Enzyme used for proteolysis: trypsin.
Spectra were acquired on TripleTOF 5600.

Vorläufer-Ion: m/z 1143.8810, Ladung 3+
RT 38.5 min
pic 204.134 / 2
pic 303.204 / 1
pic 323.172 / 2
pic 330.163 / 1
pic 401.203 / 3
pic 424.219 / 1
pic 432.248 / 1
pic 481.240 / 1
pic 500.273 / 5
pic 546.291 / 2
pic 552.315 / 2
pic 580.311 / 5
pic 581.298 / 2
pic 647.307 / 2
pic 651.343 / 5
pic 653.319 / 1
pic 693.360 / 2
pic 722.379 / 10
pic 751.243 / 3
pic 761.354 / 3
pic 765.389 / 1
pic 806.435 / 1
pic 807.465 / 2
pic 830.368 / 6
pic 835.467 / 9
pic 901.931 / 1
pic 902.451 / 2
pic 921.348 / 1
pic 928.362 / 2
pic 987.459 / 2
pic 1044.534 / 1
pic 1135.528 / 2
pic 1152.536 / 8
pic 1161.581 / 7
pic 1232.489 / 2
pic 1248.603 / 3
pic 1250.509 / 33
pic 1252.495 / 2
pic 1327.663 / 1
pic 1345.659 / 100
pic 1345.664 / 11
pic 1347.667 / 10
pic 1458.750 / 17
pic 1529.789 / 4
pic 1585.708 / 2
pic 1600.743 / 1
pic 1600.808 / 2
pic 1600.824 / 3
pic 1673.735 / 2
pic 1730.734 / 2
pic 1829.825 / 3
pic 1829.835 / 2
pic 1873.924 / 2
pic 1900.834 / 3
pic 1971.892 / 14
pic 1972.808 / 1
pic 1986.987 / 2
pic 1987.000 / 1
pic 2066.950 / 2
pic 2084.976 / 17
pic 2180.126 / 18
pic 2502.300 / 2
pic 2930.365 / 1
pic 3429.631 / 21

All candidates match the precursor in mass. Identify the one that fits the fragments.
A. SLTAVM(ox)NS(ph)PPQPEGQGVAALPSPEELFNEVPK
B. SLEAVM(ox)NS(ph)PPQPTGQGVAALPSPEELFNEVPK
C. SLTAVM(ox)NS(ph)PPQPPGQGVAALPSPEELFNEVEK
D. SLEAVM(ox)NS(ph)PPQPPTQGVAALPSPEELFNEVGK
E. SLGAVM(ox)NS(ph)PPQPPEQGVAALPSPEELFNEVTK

Answer: D (SLEAVM(ox)NS(ph)PPQPPTQGVAALPSPEELFNEVGK).

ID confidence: firm, 99%
Ions assigned: 204.13 (y2); 303.20 (y3); 432.25 (y4); 546.29 (y5); 693.36 (y6); 806.44 (y7); 1161.58 (y10); 581.30 (y10(2+)); 1248.60 (y11); 1345.66 (y12); 1458.75 (y13); 1529.79 (y14); 765.39 (y14(2+)); 1600.82 (y15); 2180.13 (y21); 2502.30 (y24); 2930.37 (y27); 330.16 (b3); 401.20 (b4); 500.27 (b5); 647.31 (b6); 761.35 (b7); 928.36 (b8); 1250.51 (b11); 1673.74 (b15); 1730.73 (b16); 1829.83 (b17); 1900.83 (b18); 1971.89 (b19); 2084.98 (b20); 1327.66 (y12-H2O); 830.37 (b8-H3PO4); 1152.54 (b11-H3PO4); 1232.49 (b11-H2O); 1873.92 (b19-H3PO4); 1987.00 (b20-H3PO4); 2066.95 (b20-H2O); 3429.63 (prec); 323.17 (int PPQ); 424.22 (int QPPT); 481.24 (int PPTQG); 580.31 (int PPTQGV); 653.32 (int PSPEEL)